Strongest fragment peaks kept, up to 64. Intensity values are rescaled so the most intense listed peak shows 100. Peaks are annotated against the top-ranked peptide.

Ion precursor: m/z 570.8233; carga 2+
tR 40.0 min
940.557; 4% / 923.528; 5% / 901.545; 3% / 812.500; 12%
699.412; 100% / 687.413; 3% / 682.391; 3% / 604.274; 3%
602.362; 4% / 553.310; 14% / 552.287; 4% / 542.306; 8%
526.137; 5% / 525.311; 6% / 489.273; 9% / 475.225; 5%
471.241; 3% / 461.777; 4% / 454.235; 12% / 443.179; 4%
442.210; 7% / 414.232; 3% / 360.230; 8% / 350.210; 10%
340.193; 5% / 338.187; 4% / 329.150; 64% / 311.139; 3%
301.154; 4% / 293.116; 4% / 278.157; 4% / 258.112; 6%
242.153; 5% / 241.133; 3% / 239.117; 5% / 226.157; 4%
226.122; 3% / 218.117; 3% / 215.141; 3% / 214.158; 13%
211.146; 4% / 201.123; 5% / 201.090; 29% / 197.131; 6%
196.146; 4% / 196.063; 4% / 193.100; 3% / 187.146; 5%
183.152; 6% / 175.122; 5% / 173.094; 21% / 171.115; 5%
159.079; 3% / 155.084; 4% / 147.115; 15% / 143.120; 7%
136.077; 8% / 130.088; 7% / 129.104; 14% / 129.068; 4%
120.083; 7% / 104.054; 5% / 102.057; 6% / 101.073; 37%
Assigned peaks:
m/z 147.115: y1 +K
m/z 360.230: y3 +NV
m/z 489.273: y4 +E
m/z 602.362: y5 +I
m/z 699.412: y6 +P
m/z 350.210: y6++
m/z 812.500: y7 +I
m/z 940.557: y8 +Q
m/z 201.090: b2 +AE
m/z 329.150: b3 +Q
m/z 129.104: y1-H2O
m/z 130.088: y1-NH3
m/z 682.391: y6-NH3
m/z 923.528: y8-NH3
m/z 461.777: y8-H2O++
m/z 311.139: b3-H2O
m/z 173.094: a2
m/z 301.154: a3
m/z 183.152: int IP-CO
m/z 211.146: int IP
m/z 214.158: int QI-CO
m/z 242.153: int QI
m/z 258.112: int EQ
m/z 340.193: int PIE
m/z 454.235: int PIEN
m/z 101.073: immonium Q
m/z 102.057: immonium E
Top candidate: AEQIPIENVK (very strong, 99%)
Formula: C50H85N13O17 | Calculated mass: 1139.6186 Da | Error: +11.7 ppm | Bonds covered: 7 of 9 | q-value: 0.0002 | Precursor neutral mass: 1139.632 Da | Order not fixed by the main ion series: A1-E2, N8-V9

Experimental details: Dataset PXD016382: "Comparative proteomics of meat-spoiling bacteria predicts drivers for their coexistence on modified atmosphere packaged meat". Experimental condition: material: bacterial cells; medium: meat simulation medium; time: exponential growth phase. enzyme=trypsin. Mass spectrometer Q Exactive HF-X, fragmentation HCD.